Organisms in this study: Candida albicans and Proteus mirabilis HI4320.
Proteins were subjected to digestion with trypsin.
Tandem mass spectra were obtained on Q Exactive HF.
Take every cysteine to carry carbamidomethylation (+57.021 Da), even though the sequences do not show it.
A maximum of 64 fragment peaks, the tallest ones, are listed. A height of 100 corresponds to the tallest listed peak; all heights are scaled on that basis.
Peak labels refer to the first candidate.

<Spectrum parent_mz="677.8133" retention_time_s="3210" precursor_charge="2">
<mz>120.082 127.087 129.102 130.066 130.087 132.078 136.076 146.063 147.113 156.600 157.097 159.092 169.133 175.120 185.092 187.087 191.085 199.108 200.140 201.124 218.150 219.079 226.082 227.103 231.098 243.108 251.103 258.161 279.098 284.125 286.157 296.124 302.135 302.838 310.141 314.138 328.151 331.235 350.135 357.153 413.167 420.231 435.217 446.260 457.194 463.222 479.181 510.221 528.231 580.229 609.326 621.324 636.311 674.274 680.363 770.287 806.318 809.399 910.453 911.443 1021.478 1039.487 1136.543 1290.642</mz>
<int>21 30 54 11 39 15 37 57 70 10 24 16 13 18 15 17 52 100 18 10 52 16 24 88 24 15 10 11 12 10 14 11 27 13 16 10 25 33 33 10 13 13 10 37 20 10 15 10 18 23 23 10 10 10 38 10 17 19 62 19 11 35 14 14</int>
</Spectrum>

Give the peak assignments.
m/z 129.10: y1-H2O
m/z 130.09: y1-NH3
m/z 136.08: immonium Y
m/z 147.11: y1
m/z 191.09: a2
m/z 200.14: y2-H2O
m/z 201.12: y2-NH3
m/z 218.15: y2
m/z 219.08: b2
m/z 284.13: internal-TEA-H2O
m/z 296.12: internal-SPE-H2O
m/z 302.14: internal-TEA
m/z 310.14: internal-PET-H2O
m/z 314.14: internal-SPE
m/z 328.15: internal-PET
m/z 331.24: y3
m/z 350.14: internal-AYD
m/z 446.26: y4
m/z 457.19: internal-PETE
m/z 463.22: internal-AYDI
m/z 479.18: internal-EAYD
m/z 528.23: internal-PETEA
m/z 609.33: y5
m/z 680.36: y6
m/z 809.40: y7
m/z 910.45: y8
m/z 1021.48: y9-H2O
m/z 1039.49: y9
m/z 1136.54: y10

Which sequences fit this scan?
- MSPETEAYDIAK | firm

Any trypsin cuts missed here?
The peptide contains none.